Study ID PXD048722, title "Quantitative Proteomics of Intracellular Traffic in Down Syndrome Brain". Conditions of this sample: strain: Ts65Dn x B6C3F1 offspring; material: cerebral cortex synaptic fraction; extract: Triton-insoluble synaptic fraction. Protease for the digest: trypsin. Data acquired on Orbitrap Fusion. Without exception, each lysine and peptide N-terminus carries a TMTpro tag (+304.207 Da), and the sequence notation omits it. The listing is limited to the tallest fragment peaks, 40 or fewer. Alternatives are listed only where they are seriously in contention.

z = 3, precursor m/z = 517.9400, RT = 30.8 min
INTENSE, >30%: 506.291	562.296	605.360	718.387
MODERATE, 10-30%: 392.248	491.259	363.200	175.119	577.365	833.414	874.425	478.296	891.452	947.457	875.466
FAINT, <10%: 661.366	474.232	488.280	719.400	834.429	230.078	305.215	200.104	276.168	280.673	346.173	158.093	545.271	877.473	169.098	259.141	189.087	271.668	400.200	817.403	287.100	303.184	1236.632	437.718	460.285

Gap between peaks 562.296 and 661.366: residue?
That is a gap of 99.070, so it matches valine (V) (residue mass 99.068).

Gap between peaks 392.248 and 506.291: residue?
Gap: 114.043 | Match: asparagine (N) | Residue mass: 114.043

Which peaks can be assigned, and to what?
y1 +R 175.119, y2 +T 276.168, y3 +S 363.200, y4 +Q 491.259, y5 +A 562.296, y6 +V 661.366, y7 +G 718.387, y8 +D 833.414, y9 +N 947.457, y9++ 474.232, b1 +S 392.248, b2 +N 506.291, b3 +V 605.360, b4 +N 719.400, b5 +D 834.429, b6 +G 891.452, y1-NH3 158.093, y2-NH3 259.141, y3-NH3 346.173, y5-NH3 545.271, b2-H2O 488.280, b5-NH3 817.403, b6-NH3 874.425, a2 478.296, a3 577.365, internal ST 189.087, internal AQ 200.104, internal ND 230.078, internal NDG 287.100, tag ion 305.215

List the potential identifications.
SNVNDGVAQSTR, confident

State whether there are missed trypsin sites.
There are none.

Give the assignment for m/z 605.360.
The signal at m/z 605.360 is annotated b3: the first 3 residues (SNV), charge 1+.

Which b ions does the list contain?
b1, b2, b3, b4, b5 and b6.

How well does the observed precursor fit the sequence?
Calc. m/z 517.9397, error +0.5 ppm.